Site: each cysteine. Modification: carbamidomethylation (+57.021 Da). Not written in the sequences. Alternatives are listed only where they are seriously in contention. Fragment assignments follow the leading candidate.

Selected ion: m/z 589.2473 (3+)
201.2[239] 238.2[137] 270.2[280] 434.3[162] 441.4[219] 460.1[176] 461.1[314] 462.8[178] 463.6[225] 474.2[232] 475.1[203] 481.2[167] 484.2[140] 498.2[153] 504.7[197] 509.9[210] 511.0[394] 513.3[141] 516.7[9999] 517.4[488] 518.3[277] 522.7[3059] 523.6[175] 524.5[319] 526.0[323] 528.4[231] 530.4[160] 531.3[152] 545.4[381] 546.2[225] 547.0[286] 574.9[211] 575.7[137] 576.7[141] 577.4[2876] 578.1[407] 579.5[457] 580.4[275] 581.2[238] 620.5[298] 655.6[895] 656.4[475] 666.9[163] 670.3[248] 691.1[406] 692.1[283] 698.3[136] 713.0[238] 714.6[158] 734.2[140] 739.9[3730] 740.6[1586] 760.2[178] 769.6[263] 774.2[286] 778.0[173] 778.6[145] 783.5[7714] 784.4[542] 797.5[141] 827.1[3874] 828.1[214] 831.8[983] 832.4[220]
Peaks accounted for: 620.5 -> y9++, 655.6 -> b5+, 783.5 -> b6+ +Q, 784.4 -> b6+ iso1
Ranking: {"NLLWQQRS[+79.9663]SGT[+79.9663]CR": "tentative", "NLLWQQRSS[+79.9663]GT[+79.9663]CR": "speculative", "NLLWQQRS[+79.9663]S[+79.9663]GTCR": "speculative"}
Measured neutral mass: 1764.720 Da

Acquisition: This one is from Mus musculus. Experimental condition: strain: JAWS II; extract: TiO2 phosphopeptide enrichment. Acquired on LTQ Orbitrap Elite. Fragments were measured at unit resolution, so match them within 0.5 m/z.